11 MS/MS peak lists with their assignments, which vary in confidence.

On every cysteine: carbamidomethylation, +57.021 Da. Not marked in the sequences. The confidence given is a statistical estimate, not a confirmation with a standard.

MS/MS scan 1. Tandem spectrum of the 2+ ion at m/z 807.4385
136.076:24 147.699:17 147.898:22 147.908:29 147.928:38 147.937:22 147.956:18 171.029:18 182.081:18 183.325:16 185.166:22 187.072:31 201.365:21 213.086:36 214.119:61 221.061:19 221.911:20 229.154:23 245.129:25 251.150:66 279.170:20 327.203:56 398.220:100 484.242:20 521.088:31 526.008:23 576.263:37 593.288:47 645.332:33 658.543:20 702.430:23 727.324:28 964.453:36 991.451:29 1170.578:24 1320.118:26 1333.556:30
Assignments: -
Possible sequences: no confident match

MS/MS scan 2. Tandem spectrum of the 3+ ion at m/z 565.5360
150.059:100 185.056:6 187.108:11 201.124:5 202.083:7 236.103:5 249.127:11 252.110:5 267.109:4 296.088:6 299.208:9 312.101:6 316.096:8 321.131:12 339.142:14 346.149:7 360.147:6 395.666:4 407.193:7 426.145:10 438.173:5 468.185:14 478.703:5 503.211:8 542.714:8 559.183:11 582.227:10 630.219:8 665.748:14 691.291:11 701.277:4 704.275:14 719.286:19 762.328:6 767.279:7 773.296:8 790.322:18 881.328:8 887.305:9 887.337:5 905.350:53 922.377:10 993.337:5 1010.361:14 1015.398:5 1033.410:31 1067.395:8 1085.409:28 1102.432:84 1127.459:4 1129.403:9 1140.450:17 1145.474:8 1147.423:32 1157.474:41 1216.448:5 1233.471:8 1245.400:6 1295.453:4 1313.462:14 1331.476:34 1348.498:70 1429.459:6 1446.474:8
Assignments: -
Possible sequences: unidentified

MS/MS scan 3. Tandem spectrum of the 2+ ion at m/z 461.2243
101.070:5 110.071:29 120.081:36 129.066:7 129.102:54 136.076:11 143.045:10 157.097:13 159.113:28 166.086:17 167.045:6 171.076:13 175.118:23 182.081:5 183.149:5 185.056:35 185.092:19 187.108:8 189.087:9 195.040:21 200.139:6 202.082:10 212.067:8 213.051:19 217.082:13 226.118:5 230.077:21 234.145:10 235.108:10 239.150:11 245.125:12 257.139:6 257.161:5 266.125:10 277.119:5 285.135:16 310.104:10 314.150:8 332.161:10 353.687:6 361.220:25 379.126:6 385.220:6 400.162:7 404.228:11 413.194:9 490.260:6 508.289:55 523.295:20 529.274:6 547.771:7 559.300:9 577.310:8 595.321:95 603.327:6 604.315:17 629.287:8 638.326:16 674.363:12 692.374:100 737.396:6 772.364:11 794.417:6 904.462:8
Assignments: -
Possible sequences: unassigned

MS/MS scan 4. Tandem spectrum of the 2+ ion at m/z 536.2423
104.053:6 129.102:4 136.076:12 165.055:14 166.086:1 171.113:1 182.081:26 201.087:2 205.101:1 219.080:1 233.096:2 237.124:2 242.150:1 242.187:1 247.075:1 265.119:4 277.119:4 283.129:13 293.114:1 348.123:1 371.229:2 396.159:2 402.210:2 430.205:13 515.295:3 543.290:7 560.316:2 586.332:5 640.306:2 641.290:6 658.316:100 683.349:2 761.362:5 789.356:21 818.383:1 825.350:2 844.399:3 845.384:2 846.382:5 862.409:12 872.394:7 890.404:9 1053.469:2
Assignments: -
Possible sequences: none found

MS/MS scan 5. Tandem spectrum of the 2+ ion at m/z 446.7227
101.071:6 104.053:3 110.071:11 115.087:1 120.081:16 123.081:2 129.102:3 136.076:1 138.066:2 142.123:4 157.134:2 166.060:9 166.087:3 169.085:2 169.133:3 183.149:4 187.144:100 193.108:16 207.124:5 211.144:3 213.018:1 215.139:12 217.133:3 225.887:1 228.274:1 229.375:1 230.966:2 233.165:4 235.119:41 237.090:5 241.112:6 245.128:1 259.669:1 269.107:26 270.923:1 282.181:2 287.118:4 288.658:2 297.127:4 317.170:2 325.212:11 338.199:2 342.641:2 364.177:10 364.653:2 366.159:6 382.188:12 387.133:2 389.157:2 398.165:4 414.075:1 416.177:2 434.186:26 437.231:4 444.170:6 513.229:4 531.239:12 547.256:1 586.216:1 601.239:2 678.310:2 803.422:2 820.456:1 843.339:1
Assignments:
| m/z | ion |
|---|---|
| 187.14 | a(2) |
| 235.12 | int(PH) |
| 269.11 | int(HM) |
| 434.19 | y(3) |
| 120.08 | F immonium |
| 215.14 | b(2) |
| 382.19 | int(FPH) |
| 531.24 | y(4) |
| 110.07 | H immonium |
| 366.16 | int(PHM) |
| 241.11 | int(HM-CO) |
| 207.12 | int(PH-CO) |
| 513.23 | y(4)-H2O |
| 297.13 | y(2) |
| 217.13 | int(FP-CO) |
| 104.05 | M immonium |
| 166.09 | y(1) |
| 678.31 | y(5) |
| 416.18 | y(3)-H2O |
| 245.13 | int(FP) |
Possible sequences: {"TLFPHMF": "90%"}
Theoretical neutral mass: 891.4313 Da; Precursor error: -0.5 ppm; Source protein: Female germline-specific tumor suppressor gld-1 (gld-1, Q17339); Residues whose order the peaks leave open: T1-L2

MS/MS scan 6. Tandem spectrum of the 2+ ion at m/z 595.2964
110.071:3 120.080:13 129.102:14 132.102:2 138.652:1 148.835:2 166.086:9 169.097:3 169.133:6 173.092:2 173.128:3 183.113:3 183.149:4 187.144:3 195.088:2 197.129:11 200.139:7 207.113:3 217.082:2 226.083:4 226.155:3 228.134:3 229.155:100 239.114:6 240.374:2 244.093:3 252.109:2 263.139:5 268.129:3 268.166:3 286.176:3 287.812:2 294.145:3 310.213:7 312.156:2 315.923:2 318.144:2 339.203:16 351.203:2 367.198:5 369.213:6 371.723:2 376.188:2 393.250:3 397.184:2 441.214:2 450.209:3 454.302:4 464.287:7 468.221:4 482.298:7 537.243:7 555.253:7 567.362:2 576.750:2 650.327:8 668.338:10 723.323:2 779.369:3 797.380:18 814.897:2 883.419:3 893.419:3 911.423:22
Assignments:
| m/z | ion |
|---|---|
| 911.42 | b(9) |
| 797.38 | b(8) |
| 120.08 | F immonium |
| 668.34 | b(7) |
| 166.09 | y(1) |
| 650.33 | b(7)-H2O |
| 555.25 | b(6) |
| 537.24 | b(6)-H2O |
| 239.11 | b(2) |
| 468.22 | b(5) |
| 110.07 | H immonium |
| 893.42 | b(9)-H2O |
| 779.37 | b(8)-H2O |
| 450.21 | b(5)-H2O |
| 397.18 | b(4) |
| 376.19 | y(3)-NH3 |
Possible sequences: {"THGTASLENLF": "99%"}
Theoretical neutral mass: 1188.5775 Da; Precursor error: +0.6 ppm; Source protein: G domain-containing protein (C18B2.5, H2KYV3); Residues whose order the peaks leave open: T1-H2, G3-T4

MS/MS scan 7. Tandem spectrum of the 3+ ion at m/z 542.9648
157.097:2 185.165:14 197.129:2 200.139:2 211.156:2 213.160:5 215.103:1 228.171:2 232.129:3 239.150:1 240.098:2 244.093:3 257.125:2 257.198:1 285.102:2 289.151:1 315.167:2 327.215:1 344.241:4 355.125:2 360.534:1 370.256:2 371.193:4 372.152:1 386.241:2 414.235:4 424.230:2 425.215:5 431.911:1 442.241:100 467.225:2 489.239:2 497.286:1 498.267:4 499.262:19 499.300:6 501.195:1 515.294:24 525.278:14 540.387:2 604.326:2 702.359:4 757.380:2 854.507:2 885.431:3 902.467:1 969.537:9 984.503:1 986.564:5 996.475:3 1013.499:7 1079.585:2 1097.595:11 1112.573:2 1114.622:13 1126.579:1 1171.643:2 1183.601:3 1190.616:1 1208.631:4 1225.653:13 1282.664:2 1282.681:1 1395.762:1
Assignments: -
Possible sequences: none found

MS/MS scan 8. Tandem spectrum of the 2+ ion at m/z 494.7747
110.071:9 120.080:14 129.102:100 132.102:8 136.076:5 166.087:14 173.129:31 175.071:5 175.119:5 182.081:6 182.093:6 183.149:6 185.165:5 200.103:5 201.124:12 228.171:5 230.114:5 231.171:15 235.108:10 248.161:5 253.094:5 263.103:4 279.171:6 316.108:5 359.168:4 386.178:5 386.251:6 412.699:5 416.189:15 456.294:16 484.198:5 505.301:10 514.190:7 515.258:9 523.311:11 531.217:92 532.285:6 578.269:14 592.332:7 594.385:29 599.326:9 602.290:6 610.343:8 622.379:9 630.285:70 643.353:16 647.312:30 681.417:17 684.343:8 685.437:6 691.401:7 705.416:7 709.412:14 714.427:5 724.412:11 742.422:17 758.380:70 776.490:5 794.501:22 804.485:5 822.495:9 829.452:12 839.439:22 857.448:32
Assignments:
| m/z | ion |
|---|---|
| 531.22 | b(5) |
| 758.38 | b(7) |
| 630.29 | b(6) |
| 857.45 | b(8) |
| 839.44 | b(8)-H2O |
| 231.17 | y(2) |
| 416.19 | b(4) |
| 829.45 | a(8) |
| 132.10 | y(1) |
| 514.19 | b(5)-NH3 |
| 602.29 | a(6) |
| 175.07 | a(2) |
| 359.17 | b(3) |
Possible sequences: {"DSRGDVKVL": "95%"}
Theoretical neutral mass: 987.5349 Da; Precursor error: -0.1 ppm; Source protein: Probable 26S proteasome regulatory subunit 4 (rpt-2, O16368); Residues whose order the peaks leave open: D1-R3

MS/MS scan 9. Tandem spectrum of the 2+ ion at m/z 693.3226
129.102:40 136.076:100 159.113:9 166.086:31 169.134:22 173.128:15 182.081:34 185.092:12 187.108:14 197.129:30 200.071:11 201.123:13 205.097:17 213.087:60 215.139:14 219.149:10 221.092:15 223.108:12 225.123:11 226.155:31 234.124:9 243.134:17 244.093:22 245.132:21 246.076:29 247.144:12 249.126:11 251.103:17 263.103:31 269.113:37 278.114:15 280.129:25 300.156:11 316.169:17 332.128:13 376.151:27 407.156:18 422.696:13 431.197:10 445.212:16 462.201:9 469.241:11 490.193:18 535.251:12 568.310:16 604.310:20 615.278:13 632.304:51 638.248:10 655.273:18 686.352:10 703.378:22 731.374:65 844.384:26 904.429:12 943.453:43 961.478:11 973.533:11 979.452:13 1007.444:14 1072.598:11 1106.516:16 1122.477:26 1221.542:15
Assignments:
| m/z | ion |
|---|---|
| 136.08 | Y immonium |
| 731.37 | b(6) |
| 632.30 | int(PKNEY) |
| 943.45 | b(8) |
| 166.09 | y(1) |
| 263.10 | y(2)-NH3 |
| 197.13 | b(2) |
| 376.15 | int(YPD) |
| 280.13 | y(2) |
| 703.38 | a(6) |
| 169.13 | a(2) |
| 407.16 | int(NEY) |
| 490.19 | int(PDYN) |
| 655.27 | y(5) |
| 568.31 | b(5) |
| 1106.52 | b(9) |
| 535.25 | int(KNEY) |
| 469.24 | int(PKNE) |
| 638.25 | y(5)-NH3 |
Possible sequences: {"VPKNEYPDYNF": "98%"}
Theoretical neutral mass: 1384.6299 Da; Precursor error: +0.5 ppm; Source protein: Female germline-specific tumor suppressor gld-1 (gld-1, Q17339); Residues whose order the peaks leave open: V1-P2, K3-E5, P7-D8

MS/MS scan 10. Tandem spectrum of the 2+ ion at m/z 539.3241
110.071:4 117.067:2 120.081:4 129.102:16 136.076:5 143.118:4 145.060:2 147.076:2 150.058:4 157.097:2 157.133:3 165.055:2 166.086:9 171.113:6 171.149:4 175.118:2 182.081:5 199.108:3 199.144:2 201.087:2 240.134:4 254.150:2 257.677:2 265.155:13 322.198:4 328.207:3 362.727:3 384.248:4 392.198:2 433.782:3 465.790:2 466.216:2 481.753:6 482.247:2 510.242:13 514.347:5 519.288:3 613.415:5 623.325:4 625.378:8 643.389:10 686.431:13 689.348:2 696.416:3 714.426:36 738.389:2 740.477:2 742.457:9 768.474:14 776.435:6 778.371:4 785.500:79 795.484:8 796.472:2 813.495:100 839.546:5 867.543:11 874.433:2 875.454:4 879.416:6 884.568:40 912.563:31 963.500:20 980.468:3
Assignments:
| m/z | ion |
|---|---|
| 813.50 | b(7) |
| 785.50 | a(7) |
| 884.57 | a(8) |
| 714.43 | b(6) |
| 912.56 | b(8) |
| 265.16 | y(2) |
| 686.43 | a(6) |
| 643.39 | b(5) |
| 166.09 | y(1) |
| 795.48 | b(7)-H2O |
| 625.38 | b(5)-H2O |
| 171.11 | int(AV) |
| 514.35 | b(4) |
| 120.08 | F immonium |
| 171.15 | int(VV-CO) |
| 322.20 | b(5)++ |
| 143.12 | int(AV-CO) |
| 696.42 | b(6)-H2O |
| 257.68 | b(4)++ |
| 796.47 | b(7)-NH3 |
| 201.09 | int(EA) |
| 199.14 | int(VV) |
Possible sequences: {"RKTKEAVVF": "90%"}
Theoretical neutral mass: 1076.6342 Da; Precursor error: -0.5 ppm; Source protein: Large ribosomal subunit protein uL4 (rpl-4, O02056); Residues whose order the peaks leave open: R1-K4

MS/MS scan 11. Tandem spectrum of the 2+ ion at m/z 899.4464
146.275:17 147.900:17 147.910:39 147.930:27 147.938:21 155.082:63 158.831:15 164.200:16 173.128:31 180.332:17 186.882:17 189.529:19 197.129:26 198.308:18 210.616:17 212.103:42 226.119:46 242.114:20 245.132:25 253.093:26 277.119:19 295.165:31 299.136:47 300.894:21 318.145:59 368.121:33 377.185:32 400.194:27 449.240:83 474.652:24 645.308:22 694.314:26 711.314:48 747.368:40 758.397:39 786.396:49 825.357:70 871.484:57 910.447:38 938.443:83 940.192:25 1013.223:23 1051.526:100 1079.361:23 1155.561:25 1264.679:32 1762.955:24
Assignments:
| m/z | ion |
|---|---|
| 1051.53 | b(9) |
| 449.24 | y(4) |
| 938.44 | b(8) |
| 825.36 | b(7) |
| 318.15 | int(PGY) |
| 711.31 | b(6) |
| 299.14 | int(PNS) |
| 747.37 | y(7) |
| 910.45 | a(8) |
| 368.12 | int(DHD) |
| 295.17 | y(2) |
| 245.13 | b(2) |
| 242.11 | int(SPG) |
Possible sequences: {"MIVDHDNLLPNSPGYL": "90%"}
Theoretical neutral mass: 1796.8767 Da; Precursor error: +0.8 ppm; Residues whose order the peaks leave open: M1-I2, V3-D6, P10-S12, P13-G14, Y15-L16

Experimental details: The sample under study is from Caenorhabditis elegans. Proteins were proteolysed with chymotrypsin.